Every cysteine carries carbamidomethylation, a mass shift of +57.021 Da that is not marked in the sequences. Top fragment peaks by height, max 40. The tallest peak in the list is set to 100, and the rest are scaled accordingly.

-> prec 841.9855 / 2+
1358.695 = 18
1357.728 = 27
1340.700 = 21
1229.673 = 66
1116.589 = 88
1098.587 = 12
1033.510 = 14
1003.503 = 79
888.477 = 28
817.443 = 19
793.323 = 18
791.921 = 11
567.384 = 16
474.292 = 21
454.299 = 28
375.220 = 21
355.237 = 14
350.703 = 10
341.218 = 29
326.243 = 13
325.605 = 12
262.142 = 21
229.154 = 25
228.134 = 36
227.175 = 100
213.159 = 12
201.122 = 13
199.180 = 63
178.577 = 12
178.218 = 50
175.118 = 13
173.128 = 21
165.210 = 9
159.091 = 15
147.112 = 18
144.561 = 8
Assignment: LLVQLLDANQTVLDK
Est. probability: 99%
Runners-up: none found
Modified residues: none
Formula: C75H131N19O24
Theoretical neutral mass: 1681.9614 Da
Mass error: -3.0 ppm
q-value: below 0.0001
Organism: Homo sapiens
Residues whose order the peaks leave open: N9-T11
Fragment matches: {"227.175": "b2", "1116.589": "y10", "1003.503": "y9", "1229.673": "y11", "199.180": "a2", "228.134": "int. VQ", "341.218": "int. LVQ", "454.299": "b4", "888.477": "y8", "1357.728": "y12", "262.142": "y2", "173.128": "int. TV-CO", "1340.700": "y12-NH3", "375.220": "y3", "474.292": "y4", "817.443": "y7", "147.112": "y1", "567.384": "b5", "326.243": "b3", "201.122": "int. TV", "1098.587": "y10-H2O", "213.159": "int. LV"}

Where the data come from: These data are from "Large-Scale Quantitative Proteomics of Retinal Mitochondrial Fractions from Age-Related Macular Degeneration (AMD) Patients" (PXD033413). Sampled organism(s): Homo sapiens. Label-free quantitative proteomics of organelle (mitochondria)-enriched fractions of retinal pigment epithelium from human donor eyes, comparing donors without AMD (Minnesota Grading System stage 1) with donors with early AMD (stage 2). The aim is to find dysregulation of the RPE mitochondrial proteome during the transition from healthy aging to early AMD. Experimental condition: material: retinal pigment epithelium, organelle-enriched fraction; clinical group: no AMD (Minnesota Grading System stage 1). The digest was prepared with trypsin. The measurements were made on Orbitrap Fusion Lumos.